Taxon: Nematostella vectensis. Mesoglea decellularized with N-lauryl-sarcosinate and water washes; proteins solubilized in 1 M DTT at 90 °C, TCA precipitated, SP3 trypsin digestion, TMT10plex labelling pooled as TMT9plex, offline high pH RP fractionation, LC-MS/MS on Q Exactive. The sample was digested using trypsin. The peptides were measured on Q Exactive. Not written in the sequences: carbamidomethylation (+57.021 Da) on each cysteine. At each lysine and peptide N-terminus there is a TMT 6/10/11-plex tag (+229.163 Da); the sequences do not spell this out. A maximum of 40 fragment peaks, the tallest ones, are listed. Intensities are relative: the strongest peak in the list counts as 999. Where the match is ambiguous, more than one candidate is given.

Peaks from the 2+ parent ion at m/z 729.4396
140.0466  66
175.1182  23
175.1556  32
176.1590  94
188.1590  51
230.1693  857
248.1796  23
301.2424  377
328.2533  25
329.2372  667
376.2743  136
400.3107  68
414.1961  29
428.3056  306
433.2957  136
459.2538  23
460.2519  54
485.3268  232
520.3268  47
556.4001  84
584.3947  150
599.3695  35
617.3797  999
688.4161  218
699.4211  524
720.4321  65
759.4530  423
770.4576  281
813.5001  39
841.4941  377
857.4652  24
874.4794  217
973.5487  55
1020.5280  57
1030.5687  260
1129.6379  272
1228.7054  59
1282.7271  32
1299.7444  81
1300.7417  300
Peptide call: VVGVDAAPSGK
ID confidence: 99%
Elemental formula: C59[13C]8H114N14[15N]2O19; Precursor mass error: -0.6 ppm; Intensity explained: 88%; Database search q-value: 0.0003; Source protein: Large ribosomal subunit protein eL28 (NEMVEDRAFT_v1g236761, A7RYT2); Protein positions: 48-58; Residues the ladder does not order: none
Peak assignments:
y4+: 617.3797
whole tag: 230.1693
b1+: 329.2372
b5+: 699.4211
y6+: 759.4530
a1+: 301.2424
b7+: 841.4941
b2+: 428.3056
b6+: 770.4576
y10+: 1129.6379
y9+: 1030.5687
b3+: 485.3268
y5+: 688.4161
y7+: 874.4794
b4+: 584.3947
y1+: 376.2743
y2+: 433.2957
a4+: 556.4001
a2+: 400.3107
prec-H2O++: 720.4321
y8+: 973.5487
y3+: 520.3268
a7+: 813.5001
y4-H2O+: 599.3695